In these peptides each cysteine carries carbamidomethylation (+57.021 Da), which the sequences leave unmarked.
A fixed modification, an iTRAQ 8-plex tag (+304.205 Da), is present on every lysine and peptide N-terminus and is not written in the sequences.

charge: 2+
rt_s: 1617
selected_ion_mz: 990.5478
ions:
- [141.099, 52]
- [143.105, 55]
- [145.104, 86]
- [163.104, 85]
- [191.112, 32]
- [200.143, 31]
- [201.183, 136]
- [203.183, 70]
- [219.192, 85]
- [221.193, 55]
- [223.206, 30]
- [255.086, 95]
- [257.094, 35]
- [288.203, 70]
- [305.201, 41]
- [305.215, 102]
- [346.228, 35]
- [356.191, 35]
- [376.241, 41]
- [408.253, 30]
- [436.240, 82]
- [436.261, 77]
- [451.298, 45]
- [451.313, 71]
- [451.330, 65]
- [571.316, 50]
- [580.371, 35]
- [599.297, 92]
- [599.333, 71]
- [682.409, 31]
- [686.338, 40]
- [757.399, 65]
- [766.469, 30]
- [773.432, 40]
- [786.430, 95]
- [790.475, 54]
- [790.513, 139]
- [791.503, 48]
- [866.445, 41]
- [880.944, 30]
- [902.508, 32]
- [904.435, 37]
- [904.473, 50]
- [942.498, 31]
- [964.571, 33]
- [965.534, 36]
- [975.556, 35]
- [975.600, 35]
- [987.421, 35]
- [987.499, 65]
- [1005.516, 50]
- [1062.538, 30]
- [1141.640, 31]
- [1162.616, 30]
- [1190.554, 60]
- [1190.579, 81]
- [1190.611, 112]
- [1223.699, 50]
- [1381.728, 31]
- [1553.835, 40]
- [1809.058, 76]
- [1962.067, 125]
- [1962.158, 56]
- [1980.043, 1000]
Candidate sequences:
1) MYSAFTGQPLEK (99%)
Calculated monoisotopic mass: 1979.0648 Da
Intensity explained: 22%
Bond coverage: 9 of 11
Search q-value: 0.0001
Residues whose order the peaks leave open: S3-A4, P9-L10
Assigned peaks: 305.215 = whole tag, 408.253 = a1, 436.261 = b1, 451.313 = y1, 571.316 = a2, 580.371 = y2, 599.333 = b2, 757.399 = b4, 790.513 = y4, 904.473 = b5, 975.600 = y6, 987.499 = b6-H2O, 1005.516 = b6, 1062.538 = b7, 1190.579 = b8, 1223.699 = y8

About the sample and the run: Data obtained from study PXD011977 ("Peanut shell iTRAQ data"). Sample source (organism): Arachis hypogaea. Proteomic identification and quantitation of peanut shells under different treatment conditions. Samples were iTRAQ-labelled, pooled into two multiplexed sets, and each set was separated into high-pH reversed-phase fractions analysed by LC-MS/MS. Experimental condition: run type: fraction series; material: shell; extract: high-pH reversed-phase peptide fraction; itraq channels: mixed treatment conditions. Protease: trypsin. Mass spectrometer: TripleTOF 5600.